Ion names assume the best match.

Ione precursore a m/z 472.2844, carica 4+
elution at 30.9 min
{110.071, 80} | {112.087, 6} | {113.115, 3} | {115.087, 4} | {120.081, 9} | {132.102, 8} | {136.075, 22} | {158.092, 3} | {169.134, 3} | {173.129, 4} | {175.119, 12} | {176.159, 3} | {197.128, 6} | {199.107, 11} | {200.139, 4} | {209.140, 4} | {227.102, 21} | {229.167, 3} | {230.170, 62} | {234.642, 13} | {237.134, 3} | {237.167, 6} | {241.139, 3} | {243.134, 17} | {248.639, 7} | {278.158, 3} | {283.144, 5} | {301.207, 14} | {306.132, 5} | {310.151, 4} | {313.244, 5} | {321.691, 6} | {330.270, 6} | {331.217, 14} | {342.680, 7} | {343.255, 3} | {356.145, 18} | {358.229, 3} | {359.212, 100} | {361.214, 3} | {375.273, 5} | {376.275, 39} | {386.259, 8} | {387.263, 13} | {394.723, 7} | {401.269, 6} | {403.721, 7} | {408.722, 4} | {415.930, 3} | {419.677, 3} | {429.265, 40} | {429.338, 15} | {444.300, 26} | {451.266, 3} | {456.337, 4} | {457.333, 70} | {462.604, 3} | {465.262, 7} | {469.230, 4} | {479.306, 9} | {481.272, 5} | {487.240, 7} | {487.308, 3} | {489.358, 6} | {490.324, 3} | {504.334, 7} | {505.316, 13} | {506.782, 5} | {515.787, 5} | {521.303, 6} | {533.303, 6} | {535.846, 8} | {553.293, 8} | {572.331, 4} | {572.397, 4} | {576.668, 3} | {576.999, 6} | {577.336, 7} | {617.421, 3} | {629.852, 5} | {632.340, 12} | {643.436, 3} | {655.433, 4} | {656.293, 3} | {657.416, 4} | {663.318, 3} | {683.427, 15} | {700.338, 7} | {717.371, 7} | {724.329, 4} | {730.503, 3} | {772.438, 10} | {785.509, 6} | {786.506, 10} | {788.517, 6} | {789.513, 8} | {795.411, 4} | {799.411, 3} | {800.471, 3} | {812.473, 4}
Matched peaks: y1 +K[TMT6plex] 376.275, y2 2+ +P 237.167, y6 2+ 479.306, y7 2+ +I 535.846, b5 717.371, b6 2+ +V 408.722, b7 2+ +I 465.262, b8 2+ +T 515.787, b9 2+ +L 572.331, b5-NH3 700.338, b6-NH3 799.411, b8-H2O 2+ 506.782, imm R-NH3 112.087, tag ion 230.170
ID: [TMT6plex]-RGC[Carbamidomethyl]GGVITLNRPK[TMT6plex]
Confidence: 0.90
Runners-up: nothing close
Formula: C75[13C]8H146N24[15N]2O21S
Monoisotopic mass: 1885.1086 Da
Matched intensity: 17%
Bonds covered: 7 of 12
Source protein: 3-hydroxyisobutyryl-CoA hydrolase, mitochondrial (Hibch, Q8QZS1)
Residues: 42-54
Order not shown by the fragments: R1-G5, N10-R11

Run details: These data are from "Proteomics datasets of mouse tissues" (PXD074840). This sample is of Mus musculus origin. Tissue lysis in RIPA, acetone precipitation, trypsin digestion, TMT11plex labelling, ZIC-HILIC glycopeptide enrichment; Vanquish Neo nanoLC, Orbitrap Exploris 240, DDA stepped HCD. Experimental condition: strain: C57BL/6N; sex: male and female mixed in TMT set. Proteolysis: trypsin. The instrument in this experiment was Orbitrap Exploris 240; ions were fragmented by HCD.